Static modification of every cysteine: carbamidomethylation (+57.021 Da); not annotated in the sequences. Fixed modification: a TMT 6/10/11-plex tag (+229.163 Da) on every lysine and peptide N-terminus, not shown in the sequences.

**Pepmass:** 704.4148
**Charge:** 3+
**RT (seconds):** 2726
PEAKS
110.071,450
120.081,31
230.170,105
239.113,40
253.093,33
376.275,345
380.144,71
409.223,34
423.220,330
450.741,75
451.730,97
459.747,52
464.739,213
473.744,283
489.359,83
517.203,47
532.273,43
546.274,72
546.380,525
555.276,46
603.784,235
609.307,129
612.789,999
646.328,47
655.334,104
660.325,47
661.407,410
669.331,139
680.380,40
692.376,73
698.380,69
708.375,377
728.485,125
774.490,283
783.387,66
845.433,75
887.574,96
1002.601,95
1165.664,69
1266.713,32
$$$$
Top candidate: LVQITFEAHDPALAK (60%)
Neutral mass: 2110.223 Da
Annotation: 376.275 y1+, 728.485 y5+, 692.376 b10++, 110.071 immonium H, 120.081 immonium F, 230.170 intact tag
Likely also present: DTYVHTYDILDGIK (3+, m/z 704.39): 489.359 y2+, 546.380 y3+, 609.307 b3+, 661.407 y4+, 708.375 b4+, 774.490 y5+, 845.433 b5+, 887.574 y6+, 1002.601 y7+, 1165.664 y8+, 1266.713 y9+

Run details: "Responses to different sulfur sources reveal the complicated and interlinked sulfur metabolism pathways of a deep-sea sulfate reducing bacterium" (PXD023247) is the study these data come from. The biological source of the sample is Oceanidesulfovibrio marinus. Experimental condition: run type: fraction series; strain: CS1; material: cells. Cleaved with trypsin. Instrument = Q Exactive Plus; fragmentation = HCD.